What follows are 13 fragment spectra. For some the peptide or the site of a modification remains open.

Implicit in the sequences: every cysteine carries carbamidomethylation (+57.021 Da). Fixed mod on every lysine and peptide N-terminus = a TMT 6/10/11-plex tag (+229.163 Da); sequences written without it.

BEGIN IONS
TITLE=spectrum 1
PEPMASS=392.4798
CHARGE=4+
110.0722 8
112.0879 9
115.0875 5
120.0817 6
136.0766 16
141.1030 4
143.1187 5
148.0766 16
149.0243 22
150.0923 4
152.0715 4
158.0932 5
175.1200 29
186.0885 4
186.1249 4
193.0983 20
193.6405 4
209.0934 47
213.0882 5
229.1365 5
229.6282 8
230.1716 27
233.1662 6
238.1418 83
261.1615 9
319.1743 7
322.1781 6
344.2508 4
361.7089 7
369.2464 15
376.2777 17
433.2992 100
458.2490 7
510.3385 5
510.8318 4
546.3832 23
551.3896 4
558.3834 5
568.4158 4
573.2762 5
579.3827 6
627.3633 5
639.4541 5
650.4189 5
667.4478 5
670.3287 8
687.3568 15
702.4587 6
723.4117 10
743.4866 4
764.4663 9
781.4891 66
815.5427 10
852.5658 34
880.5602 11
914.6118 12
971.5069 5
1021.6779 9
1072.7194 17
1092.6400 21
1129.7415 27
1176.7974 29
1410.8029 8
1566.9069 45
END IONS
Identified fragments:
| m/z | ion |
|---|---|
| 238.1418 | y4++ |
| 781.4891 | b5 |
| 1566.9069 | parent |
| 852.5658 | a6 |
| 175.1200 | y1 |
| 230.1716 | tag ion |
| 1092.6400 | b8 |
| 687.3568 | y6 |
| 880.5602 | b6 |
| 112.0879 | R-NH3 immonium |
| 764.4663 | b5-NH3 |
| 670.3287 | y6-NH3 |
| 229.6282 | y4-NH3++ |
| 458.2490 | y4-NH3 |
| 579.3827 | b3-NH3 |
| 639.4541 | a4 |
| 158.0932 | y1-NH3 |
| 667.4478 | b4 |
| 573.2762 | y5-NH3 |
| 229.1365 | y4-H2O++ |
| 971.5069 | y9 |
| 650.4189 | b4-NH3 |
| 193.6405 | b1++ |
| 568.4158 | a3 |
Sequences that fit:
1) RPLANVPDGSRR (prob. 0.90)
PTMs: only the fixed ones
Explained intensity: 45%
Neutral mass: 1565.890 Da

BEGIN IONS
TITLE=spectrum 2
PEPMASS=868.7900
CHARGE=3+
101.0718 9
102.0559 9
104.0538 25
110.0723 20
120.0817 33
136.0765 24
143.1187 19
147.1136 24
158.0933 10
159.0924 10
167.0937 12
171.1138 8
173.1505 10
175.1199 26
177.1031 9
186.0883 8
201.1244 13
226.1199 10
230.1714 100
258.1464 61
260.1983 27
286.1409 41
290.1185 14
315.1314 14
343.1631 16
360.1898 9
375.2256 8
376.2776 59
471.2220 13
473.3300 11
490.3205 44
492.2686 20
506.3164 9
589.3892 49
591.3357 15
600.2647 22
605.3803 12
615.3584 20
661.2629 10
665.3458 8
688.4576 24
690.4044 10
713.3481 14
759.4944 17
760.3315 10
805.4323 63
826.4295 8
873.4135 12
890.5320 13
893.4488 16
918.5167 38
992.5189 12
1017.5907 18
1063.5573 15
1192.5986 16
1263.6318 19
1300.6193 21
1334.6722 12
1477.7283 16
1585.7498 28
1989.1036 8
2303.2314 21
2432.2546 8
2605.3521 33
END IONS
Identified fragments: nothing assigned
Sequences that fit: unidentified
Neutral mass: 2603.348 Da

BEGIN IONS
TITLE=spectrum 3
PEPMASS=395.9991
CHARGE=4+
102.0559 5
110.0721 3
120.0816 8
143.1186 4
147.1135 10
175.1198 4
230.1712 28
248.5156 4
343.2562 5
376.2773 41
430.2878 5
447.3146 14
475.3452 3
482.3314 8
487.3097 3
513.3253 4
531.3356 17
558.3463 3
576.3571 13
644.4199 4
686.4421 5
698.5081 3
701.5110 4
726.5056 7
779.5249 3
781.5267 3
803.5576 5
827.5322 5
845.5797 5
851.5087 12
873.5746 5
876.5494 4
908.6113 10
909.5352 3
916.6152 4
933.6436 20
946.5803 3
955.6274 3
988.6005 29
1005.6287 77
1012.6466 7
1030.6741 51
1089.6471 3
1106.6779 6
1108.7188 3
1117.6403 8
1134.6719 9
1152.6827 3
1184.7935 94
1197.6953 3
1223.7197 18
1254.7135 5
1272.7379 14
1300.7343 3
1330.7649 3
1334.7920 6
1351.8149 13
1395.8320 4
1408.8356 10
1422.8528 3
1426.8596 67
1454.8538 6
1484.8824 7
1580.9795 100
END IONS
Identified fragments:
| m/z | ion |
|---|---|
| 1580.9795 | parent |
| 1005.6287 | b4 |
| 376.2773 | y1 |
| 988.6005 | b4-NH3 |
| 230.1712 | tag ion |
| 447.3146 | y2 |
| 576.3571 | y3 |
| 1134.6719 | b5 |
| 120.0816 | F immonium |
| 1117.6403 | b5-NH3 |
| 726.5056 | b2-NH3 |
| 1106.6779 | a5 |
| 873.5746 | b3-NH3 |
| 430.2878 | y2-NH3 |
| 102.0559 | E immonium |
| 248.5156 | b2+++ |
| 558.3463 | y3-H2O |
Sequences that fit:
1) KRFDEAK (prob. 0.75)
Neutral mass: 1579.967 Da

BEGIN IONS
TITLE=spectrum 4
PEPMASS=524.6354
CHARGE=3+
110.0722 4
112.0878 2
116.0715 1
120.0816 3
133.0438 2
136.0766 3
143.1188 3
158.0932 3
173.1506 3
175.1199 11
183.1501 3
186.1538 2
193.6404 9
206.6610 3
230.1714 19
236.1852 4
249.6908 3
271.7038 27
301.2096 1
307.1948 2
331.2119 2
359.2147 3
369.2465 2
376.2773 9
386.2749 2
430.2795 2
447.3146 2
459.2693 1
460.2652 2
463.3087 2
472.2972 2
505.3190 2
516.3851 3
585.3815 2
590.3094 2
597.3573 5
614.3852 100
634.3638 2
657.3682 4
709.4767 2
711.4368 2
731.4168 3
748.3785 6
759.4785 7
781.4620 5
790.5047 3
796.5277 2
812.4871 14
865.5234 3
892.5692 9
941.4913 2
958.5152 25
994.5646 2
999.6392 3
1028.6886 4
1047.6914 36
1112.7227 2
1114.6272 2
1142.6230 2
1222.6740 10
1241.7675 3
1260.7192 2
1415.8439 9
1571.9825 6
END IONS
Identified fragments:
| m/z | ion |
|---|---|
| 614.3852 | b3 |
| 958.5152 | y9 |
| 230.1714 | tag ion |
| 175.1199 | y1 |
| 193.6404 | b1++ |
| 748.3785 | y7 |
| 597.3573 | b3-NH3 |
| 158.0932 | y1-NH3 |
| 1142.6230 | b8 |
| 112.0878 | R-NH3 immonium |
| 590.3094 | y5 |
| 133.0438 | C(cam) immonium |
| 711.4368 | b4 |
| 430.2795 | y4 |
| 331.2119 | y3 |
| 386.2749 | b1 |
| 1114.6272 | a8 |
| 941.4913 | y9-NH3 |
Sequences that fit:
1) RIDPIGTCVGVR (prob. 0.95)
PTMs: only the fixed ones
Explained intensity: 47%
Neutral mass: 1570.884 Da

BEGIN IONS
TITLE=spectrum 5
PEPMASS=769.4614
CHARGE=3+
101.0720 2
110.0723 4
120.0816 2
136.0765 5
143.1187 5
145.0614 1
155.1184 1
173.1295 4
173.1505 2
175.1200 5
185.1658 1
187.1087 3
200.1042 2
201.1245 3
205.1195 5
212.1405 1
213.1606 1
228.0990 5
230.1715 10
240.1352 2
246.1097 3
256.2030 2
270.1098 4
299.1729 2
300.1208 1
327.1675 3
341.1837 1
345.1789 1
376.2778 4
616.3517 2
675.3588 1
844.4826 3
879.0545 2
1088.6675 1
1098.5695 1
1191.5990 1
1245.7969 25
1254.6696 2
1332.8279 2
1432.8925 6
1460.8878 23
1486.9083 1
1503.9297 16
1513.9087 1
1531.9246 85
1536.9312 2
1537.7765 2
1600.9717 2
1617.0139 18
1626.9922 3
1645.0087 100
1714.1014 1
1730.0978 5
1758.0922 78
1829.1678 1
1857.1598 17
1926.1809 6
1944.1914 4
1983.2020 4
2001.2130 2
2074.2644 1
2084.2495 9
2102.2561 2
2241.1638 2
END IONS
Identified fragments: nothing assigned
Sequences that fit: unassigned
Neutral mass: 2305.362 Da

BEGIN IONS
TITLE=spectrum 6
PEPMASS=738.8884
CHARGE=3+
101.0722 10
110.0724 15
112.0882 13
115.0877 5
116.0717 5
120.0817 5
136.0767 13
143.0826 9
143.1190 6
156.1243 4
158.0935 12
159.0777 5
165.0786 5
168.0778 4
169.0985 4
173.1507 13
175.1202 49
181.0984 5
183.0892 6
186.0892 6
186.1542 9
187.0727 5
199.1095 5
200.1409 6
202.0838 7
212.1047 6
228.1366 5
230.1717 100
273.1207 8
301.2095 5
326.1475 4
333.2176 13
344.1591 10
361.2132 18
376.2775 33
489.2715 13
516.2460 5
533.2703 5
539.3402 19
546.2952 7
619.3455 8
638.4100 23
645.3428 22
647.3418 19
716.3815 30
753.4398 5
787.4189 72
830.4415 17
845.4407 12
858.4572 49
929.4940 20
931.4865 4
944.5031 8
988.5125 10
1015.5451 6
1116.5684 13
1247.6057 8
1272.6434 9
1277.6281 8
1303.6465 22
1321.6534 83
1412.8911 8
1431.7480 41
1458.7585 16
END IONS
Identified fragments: nothing assigned
Sequences that fit: unidentified
Neutral mass: 2213.643 Da

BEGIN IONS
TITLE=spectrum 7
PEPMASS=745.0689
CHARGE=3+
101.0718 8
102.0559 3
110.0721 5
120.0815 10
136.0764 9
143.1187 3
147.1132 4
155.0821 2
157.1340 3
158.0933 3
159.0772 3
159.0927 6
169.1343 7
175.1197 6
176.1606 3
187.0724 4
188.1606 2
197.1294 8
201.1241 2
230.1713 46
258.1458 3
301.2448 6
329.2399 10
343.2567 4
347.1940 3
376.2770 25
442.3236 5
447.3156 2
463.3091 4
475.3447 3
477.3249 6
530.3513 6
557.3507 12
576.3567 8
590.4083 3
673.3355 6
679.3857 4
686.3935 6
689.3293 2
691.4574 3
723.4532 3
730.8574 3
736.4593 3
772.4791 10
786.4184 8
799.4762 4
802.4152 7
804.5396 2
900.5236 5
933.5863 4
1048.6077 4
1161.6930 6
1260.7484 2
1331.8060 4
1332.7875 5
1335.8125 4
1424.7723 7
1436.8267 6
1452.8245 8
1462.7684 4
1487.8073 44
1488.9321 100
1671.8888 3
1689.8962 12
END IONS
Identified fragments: nothing assigned
Sequences that fit: unknown
Neutral mass: 2232.185 Da

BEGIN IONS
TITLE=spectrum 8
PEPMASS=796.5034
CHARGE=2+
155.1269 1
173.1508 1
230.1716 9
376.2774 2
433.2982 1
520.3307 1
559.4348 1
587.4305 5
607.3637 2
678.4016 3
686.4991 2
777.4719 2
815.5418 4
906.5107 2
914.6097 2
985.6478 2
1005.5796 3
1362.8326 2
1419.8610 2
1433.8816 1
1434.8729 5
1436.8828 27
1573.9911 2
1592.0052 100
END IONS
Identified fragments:
| m/z | ion |
|---|---|
| 1592.0052 | parent |
| 230.1716 | tag ion |
| 587.4305 | b1 |
| 815.5418 | b3 |
| 1005.5796 | y8 |
| 678.4016 | y5 |
| 914.6097 | b4 |
| 906.5107 | y7 |
| 985.6478 | b5 |
| 777.4719 | y6 |
| 607.3637 | y4 |
| 376.2774 | y1 |
| 686.4991 | b2 |
| 433.2982 | y2 |
| 520.3307 | y3 |
| 559.4348 | a1 |
Sequences that fit:
1) KVEVASSGK (prob. 0.99)
PTMs: only the fixed ones
Explained intensity: 77%
Neutral mass: 1590.992 Da

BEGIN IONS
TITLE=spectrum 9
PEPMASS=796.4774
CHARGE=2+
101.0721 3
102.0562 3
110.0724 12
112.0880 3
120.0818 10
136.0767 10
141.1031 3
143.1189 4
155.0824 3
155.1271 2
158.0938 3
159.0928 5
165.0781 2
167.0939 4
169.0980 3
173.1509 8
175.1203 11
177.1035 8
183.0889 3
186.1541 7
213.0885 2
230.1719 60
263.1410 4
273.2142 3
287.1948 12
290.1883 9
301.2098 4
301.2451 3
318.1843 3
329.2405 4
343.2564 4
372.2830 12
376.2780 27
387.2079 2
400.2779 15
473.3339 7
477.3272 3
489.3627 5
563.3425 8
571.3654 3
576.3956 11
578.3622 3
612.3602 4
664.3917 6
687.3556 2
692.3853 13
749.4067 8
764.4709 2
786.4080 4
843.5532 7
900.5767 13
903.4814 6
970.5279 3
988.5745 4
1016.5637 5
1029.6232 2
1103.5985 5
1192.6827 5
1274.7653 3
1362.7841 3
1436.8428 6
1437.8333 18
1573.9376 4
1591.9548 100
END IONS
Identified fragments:
| m/z | ion |
|---|---|
| 1591.9548 | parent |
| 230.1719 | tag ion |
| 376.2780 | y1 |
| 400.2779 | b2 |
| 692.3853 | b4 |
| 900.5767 | y7 |
| 287.1948 | b1 |
| 372.2830 | a2 |
| 576.3956 | y3 |
| 136.0767 | Y immonium |
| 749.4067 | b5 |
| 563.3425 | b3 |
| 843.5532 | y6 |
| 903.4814 | b7 |
| 664.3917 | a4 |
| 489.3627 | y2 |
| 1103.5985 | b9 |
| 1016.5637 | b8 |
| 1192.6827 | y9 |
| 988.5745 | a8 |
| 102.0562 | E immonium |
| 1029.6232 | y8 |
Sequences that fit:
1) GIYEGPGISIK (prob. 0.99)
PTMs: only the fixed ones
Explained intensity: 63%
Neutral mass: 1590.940 Da

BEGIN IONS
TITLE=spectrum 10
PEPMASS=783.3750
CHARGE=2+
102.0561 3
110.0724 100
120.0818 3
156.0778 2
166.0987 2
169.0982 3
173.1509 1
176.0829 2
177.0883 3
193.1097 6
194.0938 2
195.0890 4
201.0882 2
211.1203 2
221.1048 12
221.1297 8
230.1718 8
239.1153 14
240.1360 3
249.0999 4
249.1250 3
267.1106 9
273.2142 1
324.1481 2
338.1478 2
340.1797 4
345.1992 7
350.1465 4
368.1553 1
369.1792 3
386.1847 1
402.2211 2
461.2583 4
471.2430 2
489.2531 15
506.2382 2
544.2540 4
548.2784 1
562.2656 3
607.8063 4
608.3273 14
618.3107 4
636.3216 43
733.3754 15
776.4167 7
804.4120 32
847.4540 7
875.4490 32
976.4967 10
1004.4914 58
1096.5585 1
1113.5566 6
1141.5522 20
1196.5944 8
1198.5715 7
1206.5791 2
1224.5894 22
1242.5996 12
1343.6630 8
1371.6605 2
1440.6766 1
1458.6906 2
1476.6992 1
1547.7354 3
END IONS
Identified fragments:
| m/z | ion |
|---|---|
| 110.0724 | H immonium |
| 1004.4914 | b8 |
| 636.3216 | b4 |
| 804.4120 | b6 |
| 875.4490 | b7 |
| 1224.5894 | b10-H2O |
| 1141.5522 | b9 |
| 733.3754 | b5 |
| 489.2531 | b3 |
| 608.3273 | a4 |
| 239.1153 | int(HT) |
| 1242.5996 | b10 |
| 221.1048 | int(HT-H2O) |
| 976.4967 | a8 |
| 267.1106 | int(EH) |
| 230.1718 | tag ion |
| 221.1297 | int(TF-CO) |
| 345.1992 | b1 |
| 776.4167 | a6 |
| 847.4540 | a7 |
| 1113.5566 | a9 |
| 544.2540 | y5-H2O |
| 249.0999 | int(EH-H2O) |
| 350.1465 | int(EHT-H2O) |
| 618.3107 | b4-H2O |
| 461.2583 | a3 |
| 369.1792 | int(PAAE) |
| 102.0561 | E immonium |
| 562.2656 | y5 |
| 240.1360 | int(PAA) |
| 177.0883 | y2 |
| 120.0818 | F immonium |
| 249.1250 | int(TF) |
| 169.0982 | int(PA) |
| 402.2211 | b2 |
| 211.1203 | int(HT-CO) |
| 338.1478 | int(AEH) |
| 201.0882 | int(AE) |
| 1458.6906 | b12-H2O |
| 506.2382 | int(PAAEH) |
| 1371.6605 | b11-H2O |
| 471.2430 | b3-H2O |
| 386.1847 | int(HTF) |
| 1476.6992 | b12 |
| 368.1553 | int(EHT) |
Sequences that fit:
1) DGSFPAAEHTFSA (prob. 0.99)
PTMs: only the fixed ones
Explained intensity: 90%
Neutral mass: 1564.735 Da

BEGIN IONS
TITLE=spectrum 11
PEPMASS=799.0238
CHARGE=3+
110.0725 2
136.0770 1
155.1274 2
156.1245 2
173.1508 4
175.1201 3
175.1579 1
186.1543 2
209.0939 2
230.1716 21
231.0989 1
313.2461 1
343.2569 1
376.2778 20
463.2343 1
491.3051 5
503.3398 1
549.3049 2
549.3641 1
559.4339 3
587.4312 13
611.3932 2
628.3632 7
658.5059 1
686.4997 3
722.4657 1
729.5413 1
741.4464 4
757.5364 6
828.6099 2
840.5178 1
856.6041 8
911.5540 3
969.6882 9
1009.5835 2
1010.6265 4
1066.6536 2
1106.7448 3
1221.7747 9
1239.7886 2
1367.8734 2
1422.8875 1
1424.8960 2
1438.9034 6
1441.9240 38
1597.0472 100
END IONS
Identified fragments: nothing assigned
Sequences that fit: unassigned
Neutral mass: 2394.050 Da

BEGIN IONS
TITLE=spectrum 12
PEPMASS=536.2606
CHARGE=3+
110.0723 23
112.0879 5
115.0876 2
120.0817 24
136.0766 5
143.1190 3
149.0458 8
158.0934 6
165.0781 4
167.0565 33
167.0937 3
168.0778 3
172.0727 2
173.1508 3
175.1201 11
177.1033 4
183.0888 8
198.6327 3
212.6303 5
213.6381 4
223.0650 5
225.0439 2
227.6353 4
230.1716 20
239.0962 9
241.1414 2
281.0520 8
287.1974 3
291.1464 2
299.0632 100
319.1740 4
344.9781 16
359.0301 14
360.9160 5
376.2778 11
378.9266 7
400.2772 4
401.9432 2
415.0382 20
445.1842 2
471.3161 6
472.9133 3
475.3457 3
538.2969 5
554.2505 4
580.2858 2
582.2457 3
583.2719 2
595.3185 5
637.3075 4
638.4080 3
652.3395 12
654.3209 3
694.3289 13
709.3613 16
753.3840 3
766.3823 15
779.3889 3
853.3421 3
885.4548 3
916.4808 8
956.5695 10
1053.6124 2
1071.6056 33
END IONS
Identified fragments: nothing assigned
Sequences that fit: no confident match
Neutral mass: 1605.760 Da

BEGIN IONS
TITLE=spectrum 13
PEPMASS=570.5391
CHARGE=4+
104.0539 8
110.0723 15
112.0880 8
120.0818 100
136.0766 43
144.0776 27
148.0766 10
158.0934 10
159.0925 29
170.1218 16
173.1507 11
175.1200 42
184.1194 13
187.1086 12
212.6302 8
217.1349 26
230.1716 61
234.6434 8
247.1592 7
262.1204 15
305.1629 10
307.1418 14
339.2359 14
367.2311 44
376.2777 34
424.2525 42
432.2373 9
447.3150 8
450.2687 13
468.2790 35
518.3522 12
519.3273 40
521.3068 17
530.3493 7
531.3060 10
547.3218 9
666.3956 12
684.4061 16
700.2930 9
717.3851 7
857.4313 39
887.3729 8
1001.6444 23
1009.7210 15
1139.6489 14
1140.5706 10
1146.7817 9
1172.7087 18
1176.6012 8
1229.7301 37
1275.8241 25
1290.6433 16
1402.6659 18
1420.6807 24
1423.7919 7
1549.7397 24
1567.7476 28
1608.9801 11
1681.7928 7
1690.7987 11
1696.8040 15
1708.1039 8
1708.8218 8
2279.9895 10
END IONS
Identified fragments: nothing assigned
Sequences that fit: not identified
Neutral mass: 2278.127 Da

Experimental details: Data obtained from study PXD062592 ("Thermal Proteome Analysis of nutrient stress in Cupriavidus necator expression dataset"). Material from Cupriavidus necator H16 was analysed. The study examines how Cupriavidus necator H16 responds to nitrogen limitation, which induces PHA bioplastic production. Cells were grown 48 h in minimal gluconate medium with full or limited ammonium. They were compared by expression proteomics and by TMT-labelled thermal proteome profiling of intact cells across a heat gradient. Digestion was done with trypsin. Note that the instrument was Q Exactive. Note that fragments of known charge are reported as if singly charged.